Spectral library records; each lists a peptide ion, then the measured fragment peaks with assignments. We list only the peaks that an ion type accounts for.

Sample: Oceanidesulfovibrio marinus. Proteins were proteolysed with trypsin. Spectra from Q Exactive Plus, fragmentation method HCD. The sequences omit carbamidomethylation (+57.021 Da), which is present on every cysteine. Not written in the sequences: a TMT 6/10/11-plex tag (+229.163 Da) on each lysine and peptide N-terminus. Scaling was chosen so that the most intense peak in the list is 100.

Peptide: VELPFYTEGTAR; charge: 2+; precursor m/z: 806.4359
102.055 10 immonium E
120.081 24 immonium F
136.076 56 immonium Y
175.119 56 y1
230.170 100 intact tag
301.243 35 a1
329.238 53 b1
404.224 44 y4
430.285 13 a2
458.280 88 b2
543.371 16 a3
571.365 71 b3
797.376 20 y7
815.485 12 b5
978.550 9 b6
1041.497 54 y9
1154.581 19 y10
1283.626 25 y11
Match confidence: 99%

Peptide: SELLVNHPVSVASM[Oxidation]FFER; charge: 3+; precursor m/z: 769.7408
110.072 100 immonium H
120.081 8 immonium F
169.133 27 internal PV-CO
175.119 14 y1
197.128 13 internal PV
224.114 7 internal NH-CO
230.170 9 intact tag
235.119 6 internal HP
252.109 5 internal NH
266.149 4 internal PVS-H2O
284.160 9 internal PVS
446.243 7 b2
511.795 26 b7²⁺
559.328 12 b3
560.323 5 b8²⁺
609.855 10 b9²⁺
611.315 5 y11-CH4SO²⁺
643.316 5 y11²⁺
644.365 5 b10-H2O²⁺
672.412 28 b4
693.901 5 b11-H2O²⁺
738.428 4 b12²⁺
748.406 23 p-CH4SO³⁺
764.063 5 p-NH3³⁺
771.480 27 b5
832.364 5 y6
839.403 9 y7-CH4SO
857.528 4 a6
885.523 58 b6
903.401 6 y7
938.472 5 y8-CH4SO
994.587 5 a7
1005.560 5 b7-NH3
1022.584 11 b7
1025.504 18 y9-CH4SO
1089.501 14 y9
1124.573 5 y10-CH4SO
1188.570 4 y10
1221.626 32 y11-CH4SO
1285.623 19 y11
Match confidence: 99%

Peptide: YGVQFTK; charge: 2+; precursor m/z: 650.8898
136.076 12 immonium Y
230.170 100 intact tag
365.238 15 a1
376.275 43 y1
393.233 30 b1
450.254 19 b2
477.323 24 y2
521.326 11 a3
549.323 24 b3
624.390 24 y3
641.884 10 p-H2O²⁺
642.375 14 p-NH3²⁺
677.382 20 b4
752.451 23 y4
824.453 10 b5
908.540 27 y6
925.496 8 b6
Match confidence: 99%